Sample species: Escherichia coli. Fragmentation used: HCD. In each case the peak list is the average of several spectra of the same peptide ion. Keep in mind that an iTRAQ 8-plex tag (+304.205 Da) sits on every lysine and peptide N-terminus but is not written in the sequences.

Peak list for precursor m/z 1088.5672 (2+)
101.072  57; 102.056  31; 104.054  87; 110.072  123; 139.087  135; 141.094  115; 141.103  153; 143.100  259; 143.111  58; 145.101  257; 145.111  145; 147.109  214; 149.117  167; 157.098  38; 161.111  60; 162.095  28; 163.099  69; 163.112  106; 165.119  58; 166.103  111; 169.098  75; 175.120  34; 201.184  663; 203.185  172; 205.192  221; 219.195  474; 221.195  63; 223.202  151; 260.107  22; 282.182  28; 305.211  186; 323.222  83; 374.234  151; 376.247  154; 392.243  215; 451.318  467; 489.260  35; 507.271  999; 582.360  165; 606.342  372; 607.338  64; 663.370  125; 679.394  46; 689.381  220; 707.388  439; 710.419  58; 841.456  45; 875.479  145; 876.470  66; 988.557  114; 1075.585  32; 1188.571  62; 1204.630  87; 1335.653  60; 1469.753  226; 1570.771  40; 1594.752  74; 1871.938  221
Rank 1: SDVTPALSEMMQMK (confidence 99%)
Calculated mass: 2175.1199 Da; Share of listed intensity explained: 51%; From protein: Ancillary SecYEG translocon subunit (yfgM, P76576); Protein's organism: Escherichia coli
Labelled peaks: 101.072 Q immonium, 102.056 E immonium, 104.054 M immonium, 141.103 internal-PA-CO, 169.098 internal-PA, 260.107 internal-MQ, 282.182 internal-PAL, 305.211 whole tag, 392.243 b(1), 451.318 y(1), 489.260 b(2)-H2O, 507.271 b(2), 582.360 y(2), 606.342 b(3), 607.338 b(3) isotope, 679.394 a(4), 689.381 b(4)-H2O, 707.388 b(4), 710.419 y(3), 841.456 y(4), 875.479 b(6), 876.470 b(6) isotope, 988.557 b(7), 1075.585 b(8), 1188.571 y(7), 1204.630 b(9), 1335.653 b(10), 1469.753 y(10), 1570.771 y(11), 1594.752 b(12)